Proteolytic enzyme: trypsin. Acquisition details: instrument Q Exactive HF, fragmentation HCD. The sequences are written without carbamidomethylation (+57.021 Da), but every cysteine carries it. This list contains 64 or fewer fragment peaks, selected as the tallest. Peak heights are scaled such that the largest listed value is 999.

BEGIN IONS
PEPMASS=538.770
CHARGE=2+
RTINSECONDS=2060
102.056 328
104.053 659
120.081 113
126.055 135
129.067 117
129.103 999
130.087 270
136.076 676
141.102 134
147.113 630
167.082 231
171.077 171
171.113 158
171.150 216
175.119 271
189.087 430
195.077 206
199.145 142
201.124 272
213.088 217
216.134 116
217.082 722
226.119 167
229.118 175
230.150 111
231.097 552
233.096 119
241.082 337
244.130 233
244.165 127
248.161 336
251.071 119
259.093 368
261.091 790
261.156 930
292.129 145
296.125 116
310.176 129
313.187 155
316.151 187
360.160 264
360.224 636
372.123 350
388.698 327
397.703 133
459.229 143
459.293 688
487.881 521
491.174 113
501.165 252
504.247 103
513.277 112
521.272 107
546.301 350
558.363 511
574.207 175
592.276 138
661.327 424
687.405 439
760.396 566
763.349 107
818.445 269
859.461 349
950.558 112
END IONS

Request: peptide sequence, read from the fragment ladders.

The precursor appears at m/z 538.770 with charge 2+; its neutral mass is 1075.525 Da.

y ions in order from the C-terminus, measured from water plus a proton (19.018):
y1 147.113: +128.095 = K
y2 261.156: +114.043 = N
y3 360.224: +99.068 = V
y4 459.293: +99.069 = V
y5 558.363: +99.070 = V
y6 687.405: +129.042 = E
y7 818.445: +131.040 = M
Final y -> MH+: 258.09 = possibly E + E

So far the sequence reads [gap 258.09]MEVVVNK, with masses in place of the unread parts.

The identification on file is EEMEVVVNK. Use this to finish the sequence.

258.09 = EE (calculated 258.085)
Calculated mass 1075.522 Da; observed 1075.525 Da.

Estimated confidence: confident, 99%
Marked peaks: 129.103: y1-18; 261.156: y2; 459.293: y4; 104.053: imm(M); 360.224: y3; 147.113: y1; 231.097: a2; 558.363: y5; 687.405: y6; 259.093: b2; 372.123: b3-18; 241.082: b2-18; 102.056: a1; 130.087: y1-17; 818.445: y7; 360.160: int MEV; 501.165: b4-18; 244.130: y2-17; 313.187: int VVN; 459.229: int MEVV; 230.150: y4^2